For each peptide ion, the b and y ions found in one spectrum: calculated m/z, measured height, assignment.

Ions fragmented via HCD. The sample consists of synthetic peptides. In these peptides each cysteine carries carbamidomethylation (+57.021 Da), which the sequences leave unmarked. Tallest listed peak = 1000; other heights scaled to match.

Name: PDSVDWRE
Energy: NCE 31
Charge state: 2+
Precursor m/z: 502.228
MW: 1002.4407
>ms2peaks
- 148.060 (rel. 210) <y(1)>
- 213.087 (rel. 530) <b(2)>
- 300.119 (rel. 250) <b(3)>
- 304.162 (rel. 50) <y(2)>
- 399.187 (rel. 50) <b(4)>
- 428.701 (rel. 30) <b(7)^2>
- 490.241 (rel. 950) <y(3)>
- 514.214 (rel. 190) <b(5)>
- 605.268 (rel. 410) <y(4)>
- 704.336 (rel. 170) <y(5)>
- 791.368 (rel. 860) <y(6)>
- 906.395 (rel. 1000) <y(7)>

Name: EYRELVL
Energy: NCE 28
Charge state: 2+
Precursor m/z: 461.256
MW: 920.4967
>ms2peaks
- 132.102 (rel. 790) <y(1)>
- 231.170 (rel. 140) <y(2)>
- 346.174 (rel. 40) <b(5)^2>
- 449.214 (rel. 40) <b(3)>
- 578.257 (rel. 130) <b(4)>
- 629.398 (rel. 60) <y(5)>
- 691.341 (rel. 1000) <b(5)>
- 790.409 (rel. 860) <b(6)>

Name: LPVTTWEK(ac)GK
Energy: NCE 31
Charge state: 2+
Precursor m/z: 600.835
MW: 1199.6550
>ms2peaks
- 147.113 (rel. 20) <y(1)>
- 204.134 (rel. 80) <y(2)>
- 211.144 (rel. 340) <b(2)>
- 310.213 (rel. 80) <b(3)>
- 374.240 (rel. 190) <y(3)>
- 411.260 (rel. 40) <b(4)>
- 503.282 (rel. 130) <y(4)>
- 512.308 (rel. 10) <b(5)>
- 544.293 (rel. 760) <y(9)^2>
- 689.362 (rel. 240) <y(5)>
- 790.409 (rel. 320) <y(6)>
- 827.430 (rel. 10) <b(7)>
- 891.457 (rel. 1000) <y(7)>
- 990.525 (rel. 450) <y(8)>
- 1087.578 (rel. 170) <y(9)>

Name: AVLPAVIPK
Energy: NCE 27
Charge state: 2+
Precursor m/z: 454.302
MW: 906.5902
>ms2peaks
- 147.113 (rel. 50) <y(1)>
- 171.113 (rel. 650) <b(2)>
- 244.166 (rel. 320) <y(2)>
- 284.197 (rel. 150) <b(3)>
- 312.708 (rel. 790) <y(6)^2>
- 357.250 (rel. 60) <y(3)>
- 369.250 (rel. 390) <y(7)^2>
- 381.250 (rel. 330) <b(4)>
- 452.287 (rel. 20) <b(5)>
- 456.318 (rel. 40) <y(4)>
- 527.355 (rel. 90) <y(5)>
- 551.355 (rel. 30) <b(6)>
- 624.408 (rel. 1000) <y(6)>
- 664.439 (rel. 20) <b(7)>
- 737.492 (rel. 290) <y(7)>

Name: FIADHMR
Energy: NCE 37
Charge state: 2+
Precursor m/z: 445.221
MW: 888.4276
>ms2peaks
- 175.119 (rel. 890) <y(1)>
- 261.160 (rel. 40) <b(2)>
- 279.626 (rel. 50) <y(4)^2>
- 306.159 (rel. 110) <y(2)>
- 315.145 (rel. 50) <y(5)^2>
- 443.218 (rel. 1000) <y(3)>
- 558.245 (rel. 210) <y(4)>
- 629.282 (rel. 810) <y(5)>
- 742.366 (rel. 130) <y(6)>

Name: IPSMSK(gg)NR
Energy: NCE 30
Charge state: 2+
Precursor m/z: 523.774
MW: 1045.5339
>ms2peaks
- 175.119 (rel. 20) <y(1)>
- 211.144 (rel. 40) <b(2)>
- 289.162 (rel. 20) <y(2)>
- 298.176 (rel. 20) <b(3)>
- 418.706 (rel. 20) <y(6)^2>
- 467.232 (rel. 1000) <y(7)^2>
- 531.300 (rel. 20) <y(3)>
- 618.332 (rel. 100) <y(4)>
- 749.372 (rel. 90) <y(5)>
- 836.404 (rel. 300) <y(6)>
- 933.457 (rel. 160) <y(7)>

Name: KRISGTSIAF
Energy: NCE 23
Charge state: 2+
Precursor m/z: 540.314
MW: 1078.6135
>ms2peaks
- 166.086 (rel. 150) <y(1)>
- 237.123 (rel. 300) <y(2)>
- 350.207 (rel. 10) <y(3)>
- 365.714 (rel. 30) <b(7)^2>
- 422.256 (rel. 360) <b(8)^2>
- 437.239 (rel. 10) <y(4)>
- 457.775 (rel. 1000) <b(9)^2>
- 485.319 (rel. 20) <b(4)>
- 643.389 (rel. 30) <b(6)>
- 730.421 (rel. 70) <b(7)>
- 843.505 (rel. 370) <b(8)>
- 914.542 (rel. 200) <b(9)>

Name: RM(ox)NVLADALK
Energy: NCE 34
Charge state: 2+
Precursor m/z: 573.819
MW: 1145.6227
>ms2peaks
- 147.113 (rel. 1000) <y(1)>
- 260.197 (rel. 378) <y(2)>
- 315.673 (rel. 122) <b(5)^2>
- 331.234 (rel. 367) <y(3)>
- 351.192 (rel. 100) <b(6)^2>
- 408.705 (rel. 78) <b(7)^2>
- 418.187 (rel. 33) <b(3)>
- 444.224 (rel. 33) <b(8)^2>
- 446.261 (rel. 100) <y(4)>
- 517.255 (rel. 278) <b(4)>
- 630.339 (rel. 211) <b(5)>
- 701.376 (rel. 100) <b(6)>
- 816.403 (rel. 911) <b(7)>
- 887.440 (rel. 755) <b(8)>
- 990.529 (rel. 56) <y(9)>
- 1000.524 (rel. 267) <b(9)>

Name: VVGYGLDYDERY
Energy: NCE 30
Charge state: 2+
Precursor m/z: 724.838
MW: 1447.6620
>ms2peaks
- 199.144 (rel. 520) <b(2)>
- 256.166 (rel. 370) <b(3)>
- 338.182 (rel. 90) <y(2)>
- 419.229 (rel. 20) <b(4)>
- 467.225 (rel. 420) <y(3)>
- 476.250 (rel. 20) <b(5)>
- 582.252 (rel. 120) <y(4)>
- 597.259 (rel. 40) <y(9)^2>
- 625.770 (rel. 10) <y(10)^2>
- 675.304 (rel. 30) <y(11)^2>
- 745.315 (rel. 320) <y(5)>
- 860.342 (rel. 440) <y(6)>
- 973.426 (rel. 150) <y(7)>
- 1030.448 (rel. 720) <y(8)>
- 1193.511 (rel. 140) <y(9)>
- 1250.532 (rel. 1000) <y(10)>
- 1349.601 (rel. 60) <y(11)>

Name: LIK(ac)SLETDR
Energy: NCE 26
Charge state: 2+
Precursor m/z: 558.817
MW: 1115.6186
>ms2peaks
- 175.119 (rel. 40) <y(1)>
- 227.175 (rel. 200) <b(2)>
- 391.194 (rel. 60) <y(3)>
- 397.281 (rel. 350) <b(3)>
- 445.733 (rel. 650) <y(7)^2>
- 484.313 (rel. 40) <b(4)>
- 502.275 (rel. 270) <y(8)^2>
- 520.236 (rel. 150) <y(4)>
- 633.320 (rel. 140) <y(5)>
- 720.352 (rel. 760) <y(6)>
- 890.458 (rel. 1000) <y(7)>
- 1003.542 (rel. 40) <y(8)>

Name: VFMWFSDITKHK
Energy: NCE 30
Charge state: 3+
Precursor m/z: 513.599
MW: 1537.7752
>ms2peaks
- 147.113 (rel. 190) <y(1)>
- 247.144 (rel. 1000) <b(2)>
- 284.172 (rel. 450) <y(2)>
- 313.703 (rel. 40) <y(5)^2>
- 378.185 (rel. 60) <b(3)>
- 412.267 (rel. 110) <y(3)>
- 414.732 (rel. 80) <y(7)^2>
- 488.267 (rel. 310) <y(8)^2>
- 513.314 (rel. 260) <y(4)>
- 581.306 (rel. 590) <y(9)^2>
- 626.398 (rel. 190) <y(5)>
- 646.826 (rel. 600) <y(10)^2>
- 720.361 (rel. 220) <y(11)^2>
- 741.425 (rel. 220) <y(6)>
- 828.457 (rel. 850) <y(7)>
- 975.526 (rel. 910) <y(8)>
- 1161.605 (rel. 200) <y(9)>

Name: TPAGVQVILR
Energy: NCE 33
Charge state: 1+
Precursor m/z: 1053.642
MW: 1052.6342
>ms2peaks
- 175.119 (rel. 1000) <y(1)>
- 199.108 (rel. 80) <b(2)>
- 270.145 (rel. 70) <b(3)>
- 288.203 (rel. 200) <y(2)>
- 327.166 (rel. 270) <b(4)>
- 401.287 (rel. 170) <y(3)>
- 426.235 (rel. 420) <b(5)>
- 500.355 (rel. 170) <y(4)>
- 554.293 (rel. 660) <b(6)>
- 628.414 (rel. 80) <y(5)>
- 653.362 (rel. 850) <b(7)>
- 727.482 (rel. 50) <y(6)>
- 766.446 (rel. 390) <b(8)>
- 784.504 (rel. 110) <y(7)>
- 855.541 (rel. 120) <y(8)>
- 879.530 (rel. 130) <b(9)>
- 952.594 (rel. 290) <y(9)>

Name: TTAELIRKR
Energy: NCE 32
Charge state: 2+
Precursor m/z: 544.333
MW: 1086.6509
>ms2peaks
- 175.119 (rel. 1000) <y(1)>
- 203.103 (rel. 210) <b(2)>
- 303.214 (rel. 130) <y(2)>
- 343.245 (rel. 230) <y(5)^2>
- 403.182 (rel. 110) <b(4)>
- 443.285 (rel. 260) <y(7)^2>
- 493.809 (rel. 280) <y(8)^2>
- 572.399 (rel. 80) <y(4)>
- 685.483 (rel. 110) <y(5)>
- 814.526 (rel. 100) <y(6)>
- 885.563 (rel. 120) <y(7)>
- 913.547 (rel. 620) <b(8)>

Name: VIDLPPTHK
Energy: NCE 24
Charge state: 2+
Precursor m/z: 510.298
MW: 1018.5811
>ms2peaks
- 147.113 (rel. 30) <y(1)>
- 213.160 (rel. 313) <b(2)>
- 290.166 (rel. 15) <y(5)^2>
- 328.187 (rel. 478) <b(3)>
- 404.222 (rel. 30) <y(7)^2>
- 441.271 (rel. 104) <b(4)>
- 460.764 (rel. 134) <y(8)^2>
- 482.272 (rel. 60) <y(4)>
- 579.325 (rel. 851) <y(5)>
- 692.409 (rel. 179) <y(6)>
- 807.436 (rel. 1000) <y(7)>
- 873.483 (rel. 30) <b(8)>
- 920.520 (rel. 45) <y(8)>